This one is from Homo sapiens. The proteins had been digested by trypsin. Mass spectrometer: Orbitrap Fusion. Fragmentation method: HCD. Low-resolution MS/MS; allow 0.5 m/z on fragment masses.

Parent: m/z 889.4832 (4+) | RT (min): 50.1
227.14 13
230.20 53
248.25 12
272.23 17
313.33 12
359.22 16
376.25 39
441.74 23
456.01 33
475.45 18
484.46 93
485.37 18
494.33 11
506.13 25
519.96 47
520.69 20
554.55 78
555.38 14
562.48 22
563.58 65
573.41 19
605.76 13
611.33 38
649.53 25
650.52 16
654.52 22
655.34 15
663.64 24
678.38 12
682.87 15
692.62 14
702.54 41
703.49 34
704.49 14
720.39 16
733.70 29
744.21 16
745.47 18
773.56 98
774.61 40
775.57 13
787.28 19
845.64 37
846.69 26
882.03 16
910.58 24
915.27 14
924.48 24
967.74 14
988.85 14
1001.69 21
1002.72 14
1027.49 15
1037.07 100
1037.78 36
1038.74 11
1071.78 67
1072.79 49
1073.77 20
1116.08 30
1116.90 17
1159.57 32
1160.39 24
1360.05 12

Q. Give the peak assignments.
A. {"b1": 359.22, "y1": 376.25, "b6^2": 456.01, "y2": 475.45, "b7^2": 484.46, "b8^2": 519.96, "y3": 562.48, "b9^2": 563.58, "b3": 573.41, "y4": 649.53, "b11^2": 663.64, "b4": 702.54, "b5": 773.56, "b5 M+1": 774.61, "y11^2": 787.28, "y6": 845.64, "b16-H2O^2": 882.03, "b6": 910.58, "b7": 967.74, "y16^2": 1037.07, "y8": 1071.78, "y8 M+1": 1072.79, "y18^2": 1116.08, "y19^2": 1159.57}

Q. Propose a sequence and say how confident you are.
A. {"(tmt)-ETLEAHGASISGTPEATTSGK(tmt)PEPVSSVK(tmt)": "very strong"}

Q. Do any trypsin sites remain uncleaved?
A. No site was missed.

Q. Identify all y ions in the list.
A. y1, y2, y3, y4, y6, y8, y11, y16, y18 and y19.